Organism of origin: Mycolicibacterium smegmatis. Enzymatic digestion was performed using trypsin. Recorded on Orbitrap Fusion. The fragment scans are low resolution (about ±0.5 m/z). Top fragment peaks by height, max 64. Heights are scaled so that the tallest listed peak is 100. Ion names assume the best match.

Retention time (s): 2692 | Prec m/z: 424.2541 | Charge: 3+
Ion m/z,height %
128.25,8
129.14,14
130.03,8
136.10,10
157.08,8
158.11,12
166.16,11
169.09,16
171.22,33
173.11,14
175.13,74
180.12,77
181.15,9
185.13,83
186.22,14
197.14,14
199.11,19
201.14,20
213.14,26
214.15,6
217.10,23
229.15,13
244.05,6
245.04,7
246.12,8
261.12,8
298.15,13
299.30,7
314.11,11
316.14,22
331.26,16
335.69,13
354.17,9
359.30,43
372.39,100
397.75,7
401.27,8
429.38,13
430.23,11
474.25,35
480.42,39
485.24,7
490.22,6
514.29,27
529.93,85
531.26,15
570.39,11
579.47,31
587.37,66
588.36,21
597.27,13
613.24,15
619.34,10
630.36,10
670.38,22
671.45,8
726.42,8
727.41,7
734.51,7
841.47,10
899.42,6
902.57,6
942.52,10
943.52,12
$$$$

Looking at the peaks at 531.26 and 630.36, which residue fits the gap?
The separation is 99.10, consistent with valine (V) at residue mass 99.07.

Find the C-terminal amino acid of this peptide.
It is arginine (R).

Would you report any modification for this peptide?
No modifications to list.

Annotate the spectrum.
175.13 -> y1, 331.26 -> y2, 166.16 -> y2++, 531.26 -> y4, 630.36 -> y5, 316.14 -> y5++, 372.39 -> y6++, 480.42 -> y8++, 529.93 -> y9++, 579.47 -> y10++, 213.14 -> b2, 158.11 -> y1-NH3, 314.11 -> y2-NH3, 514.29 -> y4-NH3, 726.42 -> y6-NH3, 185.13 -> a2

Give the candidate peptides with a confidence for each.
IVVTDLVAERR, near certain, 99%

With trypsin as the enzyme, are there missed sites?
n = 1; after R10.